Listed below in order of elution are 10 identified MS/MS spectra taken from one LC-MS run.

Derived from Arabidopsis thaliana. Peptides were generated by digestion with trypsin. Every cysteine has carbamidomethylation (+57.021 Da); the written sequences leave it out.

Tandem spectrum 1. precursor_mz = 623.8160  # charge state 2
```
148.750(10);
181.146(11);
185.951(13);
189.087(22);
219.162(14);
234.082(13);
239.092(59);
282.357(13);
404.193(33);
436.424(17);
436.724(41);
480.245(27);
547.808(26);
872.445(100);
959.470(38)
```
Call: TSVSPWGKPCK
Match confidence: fairly high, 90%
Elemental formula: C55H87N15O16S
Marked peaks: b2 189.087 | y3 404.193 | y7^2 436.724 | y8^2 480.245 | y7 872.445 | y8 959.470

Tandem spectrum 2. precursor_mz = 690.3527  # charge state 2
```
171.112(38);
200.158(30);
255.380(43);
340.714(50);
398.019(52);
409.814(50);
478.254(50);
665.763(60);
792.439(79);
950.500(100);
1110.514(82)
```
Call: AVVCTGPVAGGYTK
Match confidence: fairly high, 90%
Elemental formula: C60H98N16O19S
Marked peaks: b2 171.112 | y8 792.439 | y10 950.500 | y11 1110.514

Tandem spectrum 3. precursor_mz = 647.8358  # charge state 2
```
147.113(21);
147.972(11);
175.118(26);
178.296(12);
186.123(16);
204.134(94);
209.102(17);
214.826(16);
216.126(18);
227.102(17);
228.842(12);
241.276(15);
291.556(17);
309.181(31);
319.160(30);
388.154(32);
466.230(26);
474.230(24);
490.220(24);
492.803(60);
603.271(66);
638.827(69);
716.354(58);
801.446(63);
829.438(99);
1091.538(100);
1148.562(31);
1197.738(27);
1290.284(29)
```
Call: RTSEELIFDGK
Match confidence: high, 99%
Elemental formula: C56H91N15O20
Species: Arabidopsis thaliana
Marked peaks: y1 147.113 | y2-H2O 186.123 | y2 204.134 | y3 319.160 | y4 466.230 | b4 474.230 | b5 603.271 | p-H2O^2 638.827 | b6 716.354 | a7 801.446 | b7 829.438 | b9 1091.538 | b10 1148.562

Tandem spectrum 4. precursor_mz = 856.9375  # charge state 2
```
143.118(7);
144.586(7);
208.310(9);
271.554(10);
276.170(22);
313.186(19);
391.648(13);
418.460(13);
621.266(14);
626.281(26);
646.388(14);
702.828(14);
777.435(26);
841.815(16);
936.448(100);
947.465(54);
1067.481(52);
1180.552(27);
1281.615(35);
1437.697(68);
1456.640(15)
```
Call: FKGVTLMPNVGYGSDK
Match confidence: fairly high, 90%
Elemental formula: C77H121N19O23S
Marked peaks: b2 276.170 | y6 626.281 | b6 646.388 | b7 777.435 | y9 936.448 | y10 1067.481 | y11 1180.552 | y12 1281.615 | y14 1437.697

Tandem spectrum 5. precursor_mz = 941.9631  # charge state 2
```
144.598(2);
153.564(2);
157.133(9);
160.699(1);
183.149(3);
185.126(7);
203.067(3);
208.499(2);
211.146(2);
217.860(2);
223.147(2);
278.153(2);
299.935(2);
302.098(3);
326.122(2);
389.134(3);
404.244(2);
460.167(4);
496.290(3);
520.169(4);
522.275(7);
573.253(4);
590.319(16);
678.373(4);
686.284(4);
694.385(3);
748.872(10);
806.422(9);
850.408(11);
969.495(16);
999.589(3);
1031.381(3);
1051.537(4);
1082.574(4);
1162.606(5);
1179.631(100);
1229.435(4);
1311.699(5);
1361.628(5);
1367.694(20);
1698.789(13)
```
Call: AISDEGMPIYQRPFMK
Match confidence: high, 99%
Elemental formula: C84H131N21O24S2
Marked peaks: a2 157.133 | int. PI-CO 183.149 | b2 185.126 | int. SD 203.067 | int. PI 211.146 | y2 278.153 | int. DEG 302.098 | y4 522.275 | b6 573.253 | y9^2 590.319 | y5 678.373 | b7-H2O 686.284 | y12^2 748.872 | y6 806.422 | y7 969.495 | y8 1082.574 | y9-NH3 1162.606 | y9 1179.631 | y11 1367.694 | y14 1698.789

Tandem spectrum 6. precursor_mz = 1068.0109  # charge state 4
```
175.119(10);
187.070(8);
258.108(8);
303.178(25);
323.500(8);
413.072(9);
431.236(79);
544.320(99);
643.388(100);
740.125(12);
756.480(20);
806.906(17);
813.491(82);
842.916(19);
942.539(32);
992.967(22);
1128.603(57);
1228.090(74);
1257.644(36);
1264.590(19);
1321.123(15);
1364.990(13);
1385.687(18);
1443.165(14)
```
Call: KKPAESSLLNNESVDAGEDLDEIANDEQEGEEGIVLQQR
Match confidence: fairly high, 90%
Elemental formula: C176H286N50O73
Species: Arabidopsis thaliana
Marked peaks: y1 175.119 | int. DA 187.070 | int. EQ 258.108 | y2 303.178 | y3 431.236 | y4 544.320 | y5 643.388 | y6 756.480 | b15^2 806.906 | y7 813.491 | y8 942.539 | b19^2 992.967 | y10 1128.603 | b23^2 1228.090 | y11 1257.644 | y12 1385.687

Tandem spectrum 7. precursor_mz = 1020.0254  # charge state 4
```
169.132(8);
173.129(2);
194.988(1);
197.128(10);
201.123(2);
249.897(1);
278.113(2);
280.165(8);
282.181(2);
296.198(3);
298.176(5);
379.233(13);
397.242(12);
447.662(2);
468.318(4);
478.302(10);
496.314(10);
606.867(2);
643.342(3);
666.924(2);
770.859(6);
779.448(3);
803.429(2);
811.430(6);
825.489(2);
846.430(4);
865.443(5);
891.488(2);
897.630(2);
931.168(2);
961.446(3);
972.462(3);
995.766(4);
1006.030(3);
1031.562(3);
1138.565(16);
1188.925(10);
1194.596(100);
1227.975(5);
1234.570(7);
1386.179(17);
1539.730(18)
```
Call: VPVTVPAPVSSSGKPVSSSALNYVTLGTFSWDQDNDKVK
Match confidence: fairly high, 90%
Elemental formula: C182H286N46O60
Species: Arabidopsis thaliana
Marked peaks: a2 169.132 | int. VT-CO 173.129 | b2 197.128 | int. VT 201.123 | int. NY 278.113 | int. PVT-H2O 280.165 | b3 296.198 | int. PVT 298.176 | b4-H2O 379.233 | b4 397.242 | a5 468.318 | b5-H2O 478.302 | b5 496.314 | y7 846.430 | b22^2 1031.562 | y32^3 1138.565 | y34^3 1194.596 | y10 1234.570 | y25^2 1386.179

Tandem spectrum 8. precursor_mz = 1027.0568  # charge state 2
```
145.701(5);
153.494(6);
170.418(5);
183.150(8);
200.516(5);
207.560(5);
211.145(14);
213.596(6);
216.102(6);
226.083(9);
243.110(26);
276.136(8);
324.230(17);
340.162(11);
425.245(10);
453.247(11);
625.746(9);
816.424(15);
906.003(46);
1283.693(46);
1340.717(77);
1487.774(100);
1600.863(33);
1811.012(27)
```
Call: NQPLIFGPASIVGGPLSTER
Match confidence: fairly high, 90%
Elemental formula: C92H149N25O28
Marked peaks: int. PL-CO 183.150 | int. PL 211.145 | b2-NH3 226.083 | b2 243.110 | int. PLI 324.230 | b3 340.162 | b4 453.247 | y8 816.424 | y18^2 906.003 | y13 1283.693 | y14 1340.717 | y15 1487.774 | y16 1600.863 | y18 1811.012

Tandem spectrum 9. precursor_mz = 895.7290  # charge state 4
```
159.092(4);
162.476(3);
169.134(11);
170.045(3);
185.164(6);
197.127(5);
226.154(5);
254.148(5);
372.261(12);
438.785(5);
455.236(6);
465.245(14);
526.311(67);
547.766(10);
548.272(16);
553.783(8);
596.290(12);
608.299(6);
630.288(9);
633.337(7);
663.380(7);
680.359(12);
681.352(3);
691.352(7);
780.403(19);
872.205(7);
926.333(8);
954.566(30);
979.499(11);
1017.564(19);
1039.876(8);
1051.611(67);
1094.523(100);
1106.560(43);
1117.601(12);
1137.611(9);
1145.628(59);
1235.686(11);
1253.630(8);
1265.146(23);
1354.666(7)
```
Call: VLDHPAFQADPVGSIFQHLLSQQPPVEEKPKK
Match confidence: fairly high, 90%
Elemental formula: C164H255N43O47
Marked peaks: int. PV-CO 169.134 | a2 185.164 | int. PV 197.127 | int. KP 226.154 | int. PVG 254.148 | y3 372.261 | b4 465.245 | y9^2 526.311 | b10^2 547.766 | b11^2 596.290 | int. PAFQAD 630.288 | b6 633.337 | int. PPVEEK 680.359 | b7 780.403 | y8 954.566 | b9 979.499 | y9 1051.611 | b10 1094.523 | y20^2 1145.628 | b23^2 1265.146

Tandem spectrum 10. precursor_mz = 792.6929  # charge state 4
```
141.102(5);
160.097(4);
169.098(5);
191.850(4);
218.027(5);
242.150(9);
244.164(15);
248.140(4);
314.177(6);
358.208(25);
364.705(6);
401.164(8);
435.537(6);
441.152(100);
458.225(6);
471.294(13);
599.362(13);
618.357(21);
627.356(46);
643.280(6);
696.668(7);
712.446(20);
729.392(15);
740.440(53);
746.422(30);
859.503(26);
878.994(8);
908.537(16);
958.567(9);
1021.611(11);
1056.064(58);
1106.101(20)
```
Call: RIGVNSIPAIEEVNIFKDDVVIQFINPK
Match confidence: fairly high, 90%
Elemental formula: C145H235N37O42
Marked peaks: int. PA-CO 141.102 | int. PA 169.098 | int. IQ 242.150 | y2 244.164 | b6^2 314.177 | y3 358.208 | int. KDDV 458.225 | y4 471.294 | a6 599.362 | y5 618.357 | b6 627.356 | a7 712.446 | y6-NH3 729.392 | b7 740.440 | y6 746.422 | y7 859.503 | b9 908.537 | y8 958.567 | b10 1021.611 | b19^2 1056.064